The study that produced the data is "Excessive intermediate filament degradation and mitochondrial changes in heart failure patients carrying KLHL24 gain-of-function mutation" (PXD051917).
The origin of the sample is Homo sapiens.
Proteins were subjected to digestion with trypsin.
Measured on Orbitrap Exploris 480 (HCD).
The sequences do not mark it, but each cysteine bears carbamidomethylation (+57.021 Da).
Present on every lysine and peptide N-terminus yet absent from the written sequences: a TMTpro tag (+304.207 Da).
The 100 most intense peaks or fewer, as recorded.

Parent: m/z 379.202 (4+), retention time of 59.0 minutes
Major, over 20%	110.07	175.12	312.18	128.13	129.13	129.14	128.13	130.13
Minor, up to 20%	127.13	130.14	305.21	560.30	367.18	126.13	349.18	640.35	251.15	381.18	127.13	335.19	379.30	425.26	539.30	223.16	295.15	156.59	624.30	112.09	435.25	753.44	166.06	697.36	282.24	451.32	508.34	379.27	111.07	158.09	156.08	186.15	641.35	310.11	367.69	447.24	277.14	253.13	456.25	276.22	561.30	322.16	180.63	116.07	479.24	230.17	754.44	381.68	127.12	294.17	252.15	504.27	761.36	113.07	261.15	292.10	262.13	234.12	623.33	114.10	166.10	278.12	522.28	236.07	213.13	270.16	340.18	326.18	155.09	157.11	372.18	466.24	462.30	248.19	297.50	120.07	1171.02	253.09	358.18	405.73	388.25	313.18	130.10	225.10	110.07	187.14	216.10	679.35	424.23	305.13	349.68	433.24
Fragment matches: 175.12 [y1 +R], 312.18 [y2 +H], 156.59 [y2(2+)], 425.26 [y3 +L], 213.13 [y3(2+)], 539.30 [y4 +N], 270.16 [y4(2+)], 640.35 [y5 +T], 753.44 [y6 +L], 297.50 [y7(3+) +H], 624.30 [b3 +M[Oxidation]GD], 761.36 [b4 +H], 381.18 [b4(2+)], 157.11 [y1-H2O], 158.09 [y1-NH3], 294.17 [y2-H2O], 295.15 [y2-NH3], 522.28 [y4-NH3], 623.33 [y5-NH3], 560.30 [b3-CH4SO], 697.36 [b4-CH4SO], 372.18 [b4-H2O(2+)], 479.24 [b6-H2O(2+)], 216.10 [internal TN], 223.16 [internal HL-CO], 225.10 [internal DH-CO], 251.15 [internal HL], 253.09 [internal DH], 310.11 [internal GDH], 466.24 [internal HLTN], 110.07 [immonium H], 112.09 [immonium R-NH3], 305.21 [whole tag], 126.13 [tag reporter], 127.12 [tag reporter], 127.13 [tag reporter], 127.13 [tag reporter], 128.13 [tag reporter], 128.13 [tag reporter], 129.13 [tag reporter], 129.14 [tag reporter], 130.13 [tag reporter], 130.14 [tag reporter], 111.07 [immonium H iso1], 313.18 [y2 iso1], 381.68 [b4(2+) iso1], 561.30 [b3-CH4SO iso1], 641.35 [y5 iso1], 754.44 [y6 iso1]
Plausible peptides:
- M[Oxidation]GDHLTNLHR, probability 99%
Explained intensity: 75%; Backbone bonds with an ion: 7 of 9; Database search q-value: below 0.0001; Source protein: Ferritin light chain (FTL, P02792); Position in protein: 145-154; Organism: Homo sapiens; Observed mass: 1512.779 Da; Residues whose order the peaks leave open: M1-D3